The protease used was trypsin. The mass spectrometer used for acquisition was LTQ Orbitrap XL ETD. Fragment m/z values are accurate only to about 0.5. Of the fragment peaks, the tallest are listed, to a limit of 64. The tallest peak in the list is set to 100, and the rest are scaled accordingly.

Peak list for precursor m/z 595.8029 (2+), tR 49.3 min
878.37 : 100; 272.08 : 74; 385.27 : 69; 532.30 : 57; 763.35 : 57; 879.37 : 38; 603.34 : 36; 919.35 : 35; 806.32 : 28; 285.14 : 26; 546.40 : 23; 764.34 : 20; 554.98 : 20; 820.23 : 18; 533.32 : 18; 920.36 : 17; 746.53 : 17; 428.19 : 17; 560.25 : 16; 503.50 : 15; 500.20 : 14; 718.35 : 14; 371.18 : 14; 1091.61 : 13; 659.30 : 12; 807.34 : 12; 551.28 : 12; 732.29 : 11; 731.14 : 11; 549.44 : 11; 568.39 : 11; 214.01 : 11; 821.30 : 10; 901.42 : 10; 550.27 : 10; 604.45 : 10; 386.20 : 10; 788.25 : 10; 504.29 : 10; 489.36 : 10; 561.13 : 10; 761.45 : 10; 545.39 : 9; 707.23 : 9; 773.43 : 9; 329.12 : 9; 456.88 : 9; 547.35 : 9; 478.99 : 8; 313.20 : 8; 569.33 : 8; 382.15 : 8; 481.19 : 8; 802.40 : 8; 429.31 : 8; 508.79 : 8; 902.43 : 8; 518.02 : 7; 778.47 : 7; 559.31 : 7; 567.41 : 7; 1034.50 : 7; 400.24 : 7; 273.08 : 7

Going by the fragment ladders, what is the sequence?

The precursor is at m/z 595.8029, its charge is 2+, and its neutral mass is 1189.591 Da.

y series, C-terminal residue first, counted from water plus a proton (19.018):
y2 272.08: +253.06 = tentatively P + R, order unknown
y3 385.27: +113.19 = L/I
y4 532.30: +147.03 = F
y5 603.34: +71.04 = A
y6 763.35: +160.01 = C(+57.02)
y7 878.37: +115.02 = D
y 1034.50: +156.13 = tentatively R, or G + V, order unknown
y 1091.61: +57.11 = G
The whole peptide (MH+) lies 98.99 above the last y ion, matching V

b ladder, starting at 1.007 for a proton, read from the N-terminus:
b 214.01: +213.00 = tentatively G + R, or N + V, order unknown
b 313.20: +99.19 = V
b 428.19: +114.99 = D
b 659.30: +231.11 = tentatively A + C(+57.02), order unknown
b 806.32: +147.02 = F
b 919.35: +113.03 = L/I
Remainder from the last b ion to MH+ minus water: 253.24 = tentatively P + R, order unknown

The complement of y 1034.50 lies 56.90 from b 214.01: G

The steps fix VGGVDC(cam)AFL[253.06 Da], where a mass stands for residues that they leave open. L stands for leucine or isoleucine, which have the same mass.

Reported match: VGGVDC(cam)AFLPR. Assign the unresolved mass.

253.06 Da is PR, whose residues add up to 253.154.
The peptide's calculated mass is 1189.591 Da.

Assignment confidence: 99%
Annotated peaks: [(272.08, "y2"), (385.27, "y3"), (532.30, "y4"), (603.34, "y5"), (763.35, "y6"), (382.15, "y6++"), (878.37, "y7"), (489.36, "y8++"), (1034.50, "y9"), (518.02, "y9++"), (1091.61, "y10"), (546.40, "y10++"), (214.01, "b3"), (313.20, "b4"), (428.19, "b5"), (659.30, "b7"), (806.32, "b8"), (919.35, "b9"), (788.25, "b8-H2O"), (901.42, "b9-H2O"), (285.14, "a4"), (400.24, "a5"), (560.25, "a6"), (778.47, "a8"), (386.20, "y3 M+1"), (533.32, "y4 M+1"), (604.45, "y5 M+1"), (764.34, "y6 M+1"), (807.34, "b8 M+1"), (879.37, "y7 M+1"), (920.36, "b9 M+1")]